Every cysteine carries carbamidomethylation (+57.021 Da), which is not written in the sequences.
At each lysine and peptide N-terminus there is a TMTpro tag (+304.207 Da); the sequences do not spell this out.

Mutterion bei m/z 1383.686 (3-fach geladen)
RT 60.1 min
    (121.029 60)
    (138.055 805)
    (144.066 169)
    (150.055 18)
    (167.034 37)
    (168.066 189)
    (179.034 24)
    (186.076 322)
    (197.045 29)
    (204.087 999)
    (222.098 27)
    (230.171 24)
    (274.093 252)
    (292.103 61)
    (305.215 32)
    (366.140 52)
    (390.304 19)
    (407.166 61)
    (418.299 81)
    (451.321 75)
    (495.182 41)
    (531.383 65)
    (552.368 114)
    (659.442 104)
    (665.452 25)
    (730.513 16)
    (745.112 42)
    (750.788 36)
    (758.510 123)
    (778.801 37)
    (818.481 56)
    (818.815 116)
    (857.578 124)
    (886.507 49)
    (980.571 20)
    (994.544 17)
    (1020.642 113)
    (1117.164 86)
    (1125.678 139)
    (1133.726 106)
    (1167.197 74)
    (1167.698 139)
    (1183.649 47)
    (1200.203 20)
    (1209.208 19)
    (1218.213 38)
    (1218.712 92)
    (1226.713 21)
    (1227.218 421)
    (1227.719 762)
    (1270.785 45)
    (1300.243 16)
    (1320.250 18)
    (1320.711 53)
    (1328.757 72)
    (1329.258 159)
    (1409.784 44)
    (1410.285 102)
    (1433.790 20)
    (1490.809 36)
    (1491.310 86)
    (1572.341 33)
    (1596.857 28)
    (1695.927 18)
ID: LLQVVYLHSNN[Glycan:HexNAc4Hex4Fuc1NeuAc1]ITK selected as M+1 (confidence 90%)
Chemical formula: C164[13C]14H293N27[15N]4O79
Calculated mass: 4147.0214 Da
Explained intensity: 84%
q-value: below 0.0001
Organism: Homo sapiens
Labelled peaks:
- 451.321: y1
- 552.368: y2
- 665.452: y3
- 980.571: y6
- 418.299: b1
- 531.383: b2
- 659.442: b3
- 758.510: b4
- 857.578: b5
- 1020.642: b6
- 1133.726: b7
- 1270.785: b8
- 390.304: a1
- 730.513: a4
- 138.055: oxonium HexNAc fragment
- 144.066: oxonium HexNAc fragment
- 168.066: oxonium HexNAc-2H2O
- 186.076: oxonium HexNAc-H2O
- 204.087: oxonium HexNAc
- 274.093: oxonium NeuAc-H2O
- 292.103: oxonium NeuAc
- 366.140: oxonium HexHexNAc
- 750.788: Y0+++
- 818.481: Y1+++
- 1125.678: Y0++
- 1227.218: Y1++
- 1300.243: Y1+Fuc++
- 1328.757: Y2++
- 1409.784: Y3++
- 1490.809: Y4++
- 305.215: cleaved tag
- 818.815: Y1+++ M+1
- 1227.719: Y1++ M+1
- 1329.258: Y2++ M+1
- 1410.285: Y3++ M+1
- 1491.310: Y4++ M+1

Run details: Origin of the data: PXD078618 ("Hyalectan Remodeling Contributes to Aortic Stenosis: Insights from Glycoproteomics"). The sample was sourced from Homo sapiens. Recorded for this sample: material: aortic valve leaflet; extract: guanidine HCl extract, glycopeptide enriched (HILIC-Z); multiplexed groups: control valve, noncalcified and calcified regions of diseased valve, pooled reference. The digest was prepared with trypsin. The fragmentation method was HCD, and the measurements were made on Orbitrap Ascend.